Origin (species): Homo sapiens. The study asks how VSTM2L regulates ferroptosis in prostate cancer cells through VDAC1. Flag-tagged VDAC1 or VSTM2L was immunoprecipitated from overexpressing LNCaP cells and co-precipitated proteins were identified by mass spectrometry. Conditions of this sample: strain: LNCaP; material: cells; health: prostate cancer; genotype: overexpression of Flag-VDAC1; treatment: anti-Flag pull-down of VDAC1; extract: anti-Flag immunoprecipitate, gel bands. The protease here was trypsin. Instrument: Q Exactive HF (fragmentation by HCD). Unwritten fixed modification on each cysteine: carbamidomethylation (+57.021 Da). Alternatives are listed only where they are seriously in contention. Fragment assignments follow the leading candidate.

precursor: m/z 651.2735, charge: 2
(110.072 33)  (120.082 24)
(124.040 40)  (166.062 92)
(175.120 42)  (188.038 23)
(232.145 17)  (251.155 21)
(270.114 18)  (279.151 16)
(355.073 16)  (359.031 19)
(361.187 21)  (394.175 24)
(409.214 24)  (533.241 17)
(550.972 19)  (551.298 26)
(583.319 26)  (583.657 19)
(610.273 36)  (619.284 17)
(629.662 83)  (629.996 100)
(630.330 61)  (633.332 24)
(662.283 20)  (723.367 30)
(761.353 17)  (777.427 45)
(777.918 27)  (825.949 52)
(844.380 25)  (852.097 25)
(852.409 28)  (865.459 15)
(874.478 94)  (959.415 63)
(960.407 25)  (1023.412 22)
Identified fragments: b(1)+ at 166.062, y(9)-CH4SO+ at 959.415, y(1)+ at 175.120, immonium H at 110.072, b(3)+ at 394.175, y(9)+ at 1023.412, y(3)+ at 361.187, a(2)+ at 251.155, y(6)+ at 662.283, precursor-CH4SO++ at 619.284, y(2)+ at 232.145, y(5)+ at 533.241, y(7)+ at 761.353, b(2)+ at 279.151
Match: [Formyl]-HIDM[Oxidation]VEGDEGR (confidence 0.90)
PTMs: formylation on the N-terminus and oxidation on M4; Theoretical neutral mass: 1300.5354 Da; Precursor error: -2.3 ppm; Matched intensity: 31%; Cleavages seen: 9 of 10; Organism: Homo sapiens; Observed mass: 1300.532 Da; Stretches of unproven order: G7-D8